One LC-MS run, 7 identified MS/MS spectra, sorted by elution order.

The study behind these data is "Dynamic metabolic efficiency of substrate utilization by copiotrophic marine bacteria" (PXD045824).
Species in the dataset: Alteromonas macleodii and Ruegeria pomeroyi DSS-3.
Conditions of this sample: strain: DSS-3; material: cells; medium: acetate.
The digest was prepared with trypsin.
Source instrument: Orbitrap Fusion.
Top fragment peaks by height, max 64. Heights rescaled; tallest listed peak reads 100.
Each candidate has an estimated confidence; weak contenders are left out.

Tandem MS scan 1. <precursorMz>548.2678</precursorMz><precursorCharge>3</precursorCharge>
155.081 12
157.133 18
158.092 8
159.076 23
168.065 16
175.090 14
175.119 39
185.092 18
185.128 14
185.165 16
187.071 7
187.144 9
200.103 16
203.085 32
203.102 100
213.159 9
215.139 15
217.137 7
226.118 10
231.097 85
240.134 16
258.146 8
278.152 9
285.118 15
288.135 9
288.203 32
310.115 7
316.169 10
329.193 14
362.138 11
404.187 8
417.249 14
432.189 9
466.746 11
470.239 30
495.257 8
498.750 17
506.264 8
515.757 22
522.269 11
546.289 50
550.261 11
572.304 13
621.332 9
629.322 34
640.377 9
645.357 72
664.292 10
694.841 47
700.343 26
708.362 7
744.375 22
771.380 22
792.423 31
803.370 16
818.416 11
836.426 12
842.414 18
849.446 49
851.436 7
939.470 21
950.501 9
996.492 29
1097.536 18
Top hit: TEMALTGPAAGHDLMK (0.99)
Fragment annotation:
155.081 12 [?]
157.133 18 [?]
158.092 8 [?]
159.076 23 [?]
168.065 16 [?]
175.090 14 [?]
175.119 39 [?]
185.092 18 [?]
185.128 14 [?]
185.165 16 [?]
187.071 7 [?]
187.144 9 [?]
200.103 16 [internal-AAG]
203.085 32 [?]
203.102 100 [a2]
213.159 9 [?]
215.139 15 [?]
217.137 7 [?]
226.118 10 [internal-GPA]
231.097 85 [b2]
240.134 16 [internal-PAA]
258.146 8 [?]
278.152 9 [y2]
285.118 15 [?]
288.135 9 [?]
288.203 32 [?]
310.115 7 [internal-GHD]
316.169 10 [internal-MAL]
329.193 14 [?]
362.138 11 [b3]
404.187 8 [?]
417.249 14 [?]
432.189 9 [?]
466.746 11 [?]
470.239 30 [y9^2]
495.257 8 [?]
498.750 17 [y10^2]
506.264 8 [y4]
515.757 22 [?]
522.269 11 [?]
546.289 50 [?]
550.261 11 [?]
572.304 13 [?]
621.332 9 [?]
629.322 34 [?]
640.377 9 [?]
645.357 72 [?]
664.292 10 [?]
694.841 47 [?]
700.343 26 [y6]
708.362 7 [?]
744.375 22 [?]
771.380 22 [y7]
792.423 31 [?]
803.370 16 [?]
818.416 11 [?]
836.426 12 [?]
842.414 18 [y8]
849.446 49 [?]
851.436 7 [?]
939.470 21 [y9]
950.501 9 [?]
996.492 29 [y10]
1097.536 18 [y11]

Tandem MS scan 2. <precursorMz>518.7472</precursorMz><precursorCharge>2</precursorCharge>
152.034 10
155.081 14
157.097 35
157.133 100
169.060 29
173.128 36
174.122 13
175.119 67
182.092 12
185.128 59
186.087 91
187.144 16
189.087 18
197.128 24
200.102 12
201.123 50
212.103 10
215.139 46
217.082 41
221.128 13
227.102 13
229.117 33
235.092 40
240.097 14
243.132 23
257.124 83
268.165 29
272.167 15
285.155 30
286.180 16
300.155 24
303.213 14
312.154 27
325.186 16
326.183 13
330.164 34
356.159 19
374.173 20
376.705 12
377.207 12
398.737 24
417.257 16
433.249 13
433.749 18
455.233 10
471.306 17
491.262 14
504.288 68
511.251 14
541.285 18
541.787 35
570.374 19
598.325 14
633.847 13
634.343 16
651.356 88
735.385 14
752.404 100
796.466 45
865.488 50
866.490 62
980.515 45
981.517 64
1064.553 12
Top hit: ELMVVETSE (0.90)
Fragment annotation:
152.034 10 [?]
155.081 14 [?]
157.097 35 [?]
157.133 100 [?]
169.060 29 [?]
173.128 36 [?]
174.122 13 [?]
175.119 67 [?]
182.092 12 [?]
185.128 59 [?]
186.087 91 [?]
187.144 16 [?]
189.087 18 [?]
197.128 24 [?]
200.102 12 [?]
201.123 50 [?]
212.103 10 [?]
215.139 46 [a2]
217.082 41 [y2-H2O]
221.128 13 [?]
227.102 13 [?]
229.117 33 [?]
235.092 40 [y2]
240.097 14 [?]
243.132 23 [b2]
257.124 83 [?]
268.165 29 [?]
272.167 15 [?]
285.155 30 [?]
286.180 16 [?]
300.155 24 [?]
303.213 14 [?]
312.154 27 [?]
325.186 16 [?]
326.183 13 [?]
330.164 34 [?]
356.159 19 [b3-H2O]
374.173 20 [b3]
376.705 12 [?]
377.207 12 [?]
398.737 24 [?]
417.257 16 [?]
433.249 13 [?]
433.749 18 [?]
455.233 10 [b4-H2O]
471.306 17 [?]
491.262 14 [?]
504.288 68 [?]
511.251 14 [?]
541.285 18 [?]
541.787 35 [?]
570.374 19 [?]
598.325 14 [?]
633.847 13 [?]
634.343 16 [?]
651.356 88 [?]
735.385 14 [?]
752.404 100 [?]
796.466 45 [?]
865.488 50 [?]
866.490 62 [?]
980.515 45 [?]
981.517 64 [?]
1064.553 12 [?]
Another precursor seems to contribute: VGQALTDLTFSNKR [z=3] - 157.10 b2, 175.12 y1, 285.16 b3, 303.21 y2, 417.26 y3, 504.29 y4, 651.36 y5, 752.40 y6, 865.49 y7, 980.52 y8

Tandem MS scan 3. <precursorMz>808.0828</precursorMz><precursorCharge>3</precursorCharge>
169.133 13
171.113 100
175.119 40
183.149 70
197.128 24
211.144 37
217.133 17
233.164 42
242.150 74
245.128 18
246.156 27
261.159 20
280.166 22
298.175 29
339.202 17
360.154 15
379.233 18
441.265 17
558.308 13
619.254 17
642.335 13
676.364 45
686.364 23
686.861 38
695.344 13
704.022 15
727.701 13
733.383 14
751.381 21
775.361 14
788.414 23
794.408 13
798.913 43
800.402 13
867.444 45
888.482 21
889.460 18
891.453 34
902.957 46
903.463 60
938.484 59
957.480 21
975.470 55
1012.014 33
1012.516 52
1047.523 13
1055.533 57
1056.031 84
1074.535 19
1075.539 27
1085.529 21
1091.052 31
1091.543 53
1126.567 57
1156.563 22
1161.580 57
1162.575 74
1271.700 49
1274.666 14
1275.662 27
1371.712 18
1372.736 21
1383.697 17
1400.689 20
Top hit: AVAASFAAHGRPQEAGLAQVWER (0.99)
Fragment annotation:
169.133 13 [?]
171.113 100 [b2]
175.119 40 [y1]
183.149 70 [?]
197.128 24 [?]
211.144 37 [?]
217.133 17 [?]
233.164 42 [?]
242.150 74 [b3]
245.128 18 [?]
246.156 27 [?]
261.159 20 [?]
280.166 22 [?]
298.175 29 [?]
339.202 17 [?]
360.154 15 [?]
379.233 18 [?]
441.265 17 [?]
558.308 13 [?]
619.254 17 [?]
642.335 13 [?]
676.364 45 [?]
686.364 23 [?]
686.861 38 [?]
695.344 13 [?]
704.022 15 [?]
727.701 13 [y20^3]
733.383 14 [?]
751.381 21 [y21^3]
775.361 14 [?]
788.414 23 [?]
794.408 13 [?]
798.913 43 [y14^2]
800.402 13 [?]
867.444 45 [y15^2]
888.482 21 [?]
889.460 18 [?]
891.453 34 [?]
902.957 46 [y16^2]
903.463 60 [y16^2 M+1]
938.484 59 [y17^2]
957.480 21 [?]
975.470 55 [?]
1012.014 33 [y18^2]
1012.516 52 [y9-NH3]
1047.523 13 [?]
1055.533 57 [y19^2]
1056.031 84 [y19^2 M+1]
1074.535 19 [?]
1075.539 27 [?]
1085.529 21 [?]
1091.052 31 [y20^2]
1091.543 53 [?]
1126.567 57 [y21^2]
1156.563 22 [?]
1161.580 57 [?]
1162.575 74 [?]
1271.700 49 [?]
1274.666 14 [?]
1275.662 27 [?]
1371.712 18 [?]
1372.736 21 [?]
1383.697 17 [y12]
1400.689 20 [?]

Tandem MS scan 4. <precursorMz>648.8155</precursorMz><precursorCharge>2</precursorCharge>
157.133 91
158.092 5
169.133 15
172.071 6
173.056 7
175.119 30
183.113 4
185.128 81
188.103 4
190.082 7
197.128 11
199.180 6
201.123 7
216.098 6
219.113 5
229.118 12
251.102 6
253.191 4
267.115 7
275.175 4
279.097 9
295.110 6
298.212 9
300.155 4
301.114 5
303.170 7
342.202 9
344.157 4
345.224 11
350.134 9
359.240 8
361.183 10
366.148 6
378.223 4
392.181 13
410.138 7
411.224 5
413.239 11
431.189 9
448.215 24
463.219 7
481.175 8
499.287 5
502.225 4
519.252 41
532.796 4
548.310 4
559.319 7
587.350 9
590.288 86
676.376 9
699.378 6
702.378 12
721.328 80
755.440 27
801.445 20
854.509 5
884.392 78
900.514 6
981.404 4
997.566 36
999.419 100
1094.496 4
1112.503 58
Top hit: ALLDYMAASGER (0.99)
Fragment annotation:
157.133 91 [a2]
158.092 5 [y1-NH3]
169.133 15 [?]
172.071 6 [?]
173.056 7 [?]
175.119 30 [y1]
183.113 4 [?]
185.128 81 [b2]
188.103 4 [?]
190.082 7 [?]
197.128 11 [?]
199.180 6 [?]
201.123 7 [internal-LD-CO]
216.098 6 [internal-ASG]
219.113 5 [?]
229.118 12 [internal-LD]
251.102 6 [internal-DY-CO]
253.191 4 [?]
267.115 7 [internal-YM-CO]
275.175 4 [?]
279.097 9 [internal-DY]
295.110 6 [internal-YM]
298.212 9 [b3]
300.155 4 [?]
301.114 5 [?]
303.170 7 [?]
342.202 9 [internal-LLD]
344.157 4 [y3-NH3]
345.224 11 [?]
350.134 9 [?]
359.240 8 [?]
361.183 10 [y3]
366.148 6 [internal-YMA]
378.223 4 [?]
392.181 13 [internal-LDY]
410.138 7 [internal-DYM]
411.224 5 [?]
413.239 11 [b4]
431.189 9 [y4-NH3]
448.215 24 [y4]
463.219 7 [?]
481.175 8 [internal-DYMA]
499.287 5 [?]
502.225 4 [y5-NH3]
519.252 41 [y5]
532.796 4 [?]
548.310 4 [?]
559.319 7 [?]
587.350 9 [?]
590.288 86 [y6]
676.376 9 [?]
699.378 6 [?]
702.378 12 [?]
721.328 80 [y7]
755.440 27 [?]
801.445 20 [?]
854.509 5 [?]
884.392 78 [y8]
900.514 6 [?]
981.404 4 [y9-H2O]
997.566 36 [?]
999.419 100 [y9]
1094.496 4 [y10-H2O]
1112.503 58 [y10]
Another precursor seems to contribute: DGQPVVDIDALR [z=2] - 173.06 b2, 301.11 b3, 359.24 y3, 587.35 y5, 702.38 y6, 801.45 y7, 900.51 y8, 997.57 y9

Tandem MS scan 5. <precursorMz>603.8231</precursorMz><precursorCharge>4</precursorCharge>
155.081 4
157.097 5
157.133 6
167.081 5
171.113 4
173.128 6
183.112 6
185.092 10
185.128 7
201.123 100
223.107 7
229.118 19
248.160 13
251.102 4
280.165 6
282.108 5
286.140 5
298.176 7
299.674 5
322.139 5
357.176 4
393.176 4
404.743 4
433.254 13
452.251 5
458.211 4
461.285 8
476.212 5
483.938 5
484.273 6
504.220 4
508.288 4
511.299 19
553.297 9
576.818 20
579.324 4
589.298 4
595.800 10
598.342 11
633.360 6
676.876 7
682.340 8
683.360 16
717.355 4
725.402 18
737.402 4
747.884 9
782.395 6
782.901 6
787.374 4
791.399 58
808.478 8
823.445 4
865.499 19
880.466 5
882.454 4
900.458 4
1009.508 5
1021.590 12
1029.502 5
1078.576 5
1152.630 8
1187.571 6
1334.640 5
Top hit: IASYATAGLDPSIMGVGPIHASRK (0.90)
Fragment annotation:
155.081 4 [?]
157.097 5 [?]
157.133 6 [a2]
167.081 5 [?]
171.113 4 [?]
173.128 6 [?]
183.112 6 [?]
185.092 10 [?]
185.128 7 [b2]
201.123 100 [?]
223.107 7 [?]
229.118 19 [?]
248.160 13 [?]
251.102 4 [?]
280.165 6 [internal-PSI-H2O]
282.108 5 [?]
286.140 5 [internal-GLD]
298.176 7 [internal-PSI]
299.674 5 [y5^2]
322.139 5 [internal-ASY]
357.176 4 [internal-AGLD]
393.176 4 [internal-ASYA]
404.743 4 [y7^2]
433.254 13 [y8^2]
452.251 5 [?]
458.211 4 [?]
461.285 8 [y4]
476.212 5 [?]
483.938 5 [y14^3]
484.273 6 [y14^3 M+1]
504.220 4 [?]
508.288 4 [?]
511.299 19 [y10^2]
553.297 9 [?]
576.818 20 [y11^2]
579.324 4 [?]
589.298 4 [b6-H2O]
595.800 10 [?]
598.342 11 [y5]
633.360 6 [y12^2]
676.876 7 [y13^2]
682.340 8 [?]
683.360 16 [?]
717.355 4 [b8-H2O]
725.402 18 [y14^2]
737.402 4 [?]
747.884 9 [?]
782.395 6 [?]
782.901 6 [?]
787.374 4 [?]
791.399 58 [?]
808.478 8 [y7]
823.445 4 [?]
865.499 19 [y8]
880.466 5 [?]
882.454 4 [?]
900.458 4 [?]
1009.508 5 [?]
1021.590 12 [y10]
1029.502 5 [?]
1078.576 5 [?]
1152.630 8 [y11]
1187.571 6 [?]
1334.640 5 [?]

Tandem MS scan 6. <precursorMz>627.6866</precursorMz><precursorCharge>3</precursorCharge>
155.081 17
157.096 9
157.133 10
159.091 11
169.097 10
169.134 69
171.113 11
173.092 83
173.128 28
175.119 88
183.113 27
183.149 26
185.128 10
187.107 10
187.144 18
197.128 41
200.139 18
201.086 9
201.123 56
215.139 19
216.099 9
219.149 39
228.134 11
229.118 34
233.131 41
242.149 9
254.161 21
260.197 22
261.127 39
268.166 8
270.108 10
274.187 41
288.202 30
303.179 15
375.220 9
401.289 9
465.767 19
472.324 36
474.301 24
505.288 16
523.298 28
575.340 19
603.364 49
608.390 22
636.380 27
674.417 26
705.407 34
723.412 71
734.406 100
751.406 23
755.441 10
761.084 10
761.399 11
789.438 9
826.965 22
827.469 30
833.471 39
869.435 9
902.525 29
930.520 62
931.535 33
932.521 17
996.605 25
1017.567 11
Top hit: IDPRPATISPVMMALIR (0.99)
Fragment annotation:
155.081 17 [?]
157.096 9 [?]
157.133 10 [?]
159.091 11 [?]
169.097 10 [?]
169.134 69 [?]
171.113 11 [?]
173.092 83 [?]
173.128 28 [?]
175.119 88 [y1]
183.113 27 [?]
183.149 26 [?]
185.128 10 [?]
187.107 10 [?]
187.144 18 [?]
197.128 41 [?]
200.139 18 [?]
201.086 9 [?]
201.123 56 [a2]
215.139 19 [?]
216.099 9 [?]
219.149 39 [?]
228.134 11 [?]
229.118 34 [b2]
233.131 41 [?]
242.149 9 [?]
254.161 21 [?]
260.197 22 [?]
261.127 39 [?]
268.166 8 [?]
270.108 10 [?]
274.187 41 [?]
288.202 30 [y2]
303.179 15 [?]
375.220 9 [?]
401.289 9 [y3]
465.767 19 [y8^2]
472.324 36 [y4]
474.301 24 [?]
505.288 16 [?]
523.298 28 [internal-PRPAT]
575.340 19 [?]
603.364 49 [y5]
608.390 22 [?]
636.380 27 [internal-PRPATI]
674.417 26 [?]
705.407 34 [?]
723.412 71 [a7]
734.406 100 [y6]
751.406 23 [b7]
755.441 10 [?]
761.084 10 [?]
761.399 11 [?]
789.438 9 [?]
826.965 22 [y15^2]
827.469 30 [y15^2 M+1]
833.471 39 [y7]
869.435 9 [?]
902.525 29 [?]
930.520 62 [y8]
931.535 33 [?]
932.521 17 [?]
996.605 25 [?]
1017.567 11 [y9]

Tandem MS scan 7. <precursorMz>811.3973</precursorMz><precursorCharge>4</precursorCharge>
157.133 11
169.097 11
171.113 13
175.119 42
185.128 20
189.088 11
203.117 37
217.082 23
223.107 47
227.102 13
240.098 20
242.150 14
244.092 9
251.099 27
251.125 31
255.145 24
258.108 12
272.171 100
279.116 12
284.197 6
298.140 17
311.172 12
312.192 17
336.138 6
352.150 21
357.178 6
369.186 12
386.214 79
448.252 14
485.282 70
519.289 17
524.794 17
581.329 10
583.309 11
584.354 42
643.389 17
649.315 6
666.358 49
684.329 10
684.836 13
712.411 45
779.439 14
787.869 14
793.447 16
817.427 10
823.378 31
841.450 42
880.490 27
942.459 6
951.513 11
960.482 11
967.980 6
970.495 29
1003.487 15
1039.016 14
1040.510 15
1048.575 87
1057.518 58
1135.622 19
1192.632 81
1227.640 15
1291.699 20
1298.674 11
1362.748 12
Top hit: FMGPGAAYAHIAMQQAIADAGLSEEQVVNPR (0.99)
Fragment annotation:
157.133 11 [internal-IA-CO]
169.097 11 [?]
171.113 13 [internal-GL]
175.119 42 [y1]
185.128 20 [internal-IA]
189.088 11 [internal-SE-CO]
203.117 37 [?]
217.082 23 [internal-SE]
223.107 47 [?]
227.102 13 [?]
240.098 20 [internal-EQ-H2O]
242.150 14 [internal-AGL]
244.092 9 [internal-DAG]
251.099 27 [?]
251.125 31 [a2]
255.145 24 [y2-NH3]
258.108 12 [internal-EQ]
272.171 100 [y2]
279.116 12 [b2]
284.197 6 [?]
298.140 17 [?]
311.172 12 [internal-VNP]
312.192 17 [?]
336.138 6 [b3]
352.150 21 [?]
357.178 6 [internal-EQV]
369.186 12 [y3-NH3]
386.214 79 [y3]
448.252 14 [?]
485.282 70 [y4]
519.289 17 [?]
524.794 17 [?]
581.329 10 [?]
583.309 11 [?]
584.354 42 [y5]
643.389 17 [?]
649.315 6 [?]
666.358 49 [?]
684.329 10 [?]
684.836 13 [?]
712.411 45 [y6]
779.439 14 [?]
787.869 14 [b15^2]
793.447 16 [?]
817.427 10 [?]
823.378 31 [b16^2]
841.450 42 [y7]
880.490 27 [?]
942.459 6 [?]
951.513 11 [?]
960.482 11 [?]
967.980 6 [?]
970.495 29 [y8]
1003.487 15 [?]
1039.016 14 [?]
1040.510 15 [y9-NH3]
1048.575 87 [?]
1057.518 58 [y9]
1135.622 19 [?]
1192.632 81 [?]
1227.640 15 [y11]
1291.699 20 [?]
1298.674 11 [y12]
1362.748 12 [?]